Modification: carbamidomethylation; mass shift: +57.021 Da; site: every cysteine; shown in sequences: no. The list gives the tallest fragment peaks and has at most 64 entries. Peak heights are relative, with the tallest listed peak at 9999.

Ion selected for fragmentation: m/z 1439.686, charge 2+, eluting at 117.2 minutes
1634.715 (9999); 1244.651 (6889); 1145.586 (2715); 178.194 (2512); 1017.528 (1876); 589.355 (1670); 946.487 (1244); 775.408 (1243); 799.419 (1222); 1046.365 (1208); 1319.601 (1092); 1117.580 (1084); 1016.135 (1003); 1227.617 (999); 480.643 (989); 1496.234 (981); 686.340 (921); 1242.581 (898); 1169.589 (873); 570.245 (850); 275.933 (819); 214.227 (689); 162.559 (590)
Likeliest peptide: KEELGELFAQVPSMGEEGGDADLSIEK (0.90)
Elemental formula: C123H196N30O47S
Share of listed intensity explained: 73%
Species: Homo sapiens
Measured neutral mass: 2877.357 Da
Order taken from the database: K1-E6, P12-M14, G15-D20, A21-D22, L23-K27
Labelled peaks: 589.355 (y(5)), 775.408 (y(7)), 1319.601 (y(13)), 1634.715 (y(16)), 686.340 (b(6)), 799.419 (b(7)), 946.487 (b(8)), 1017.528 (b(9)), 1145.586 (b(10)), 1244.651 (b(11)), 1227.617 (b(11)-NH3), 1117.580 (a(10))

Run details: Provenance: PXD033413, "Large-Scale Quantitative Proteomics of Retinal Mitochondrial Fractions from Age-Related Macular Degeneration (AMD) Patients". Sample from Homo sapiens. Sample conditions: material: retinal pigment epithelium, organelle-enriched fraction; clinical group: early AMD (Minnesota Grading System stage 2). Digest: trypsin. The data come from Orbitrap Fusion Lumos.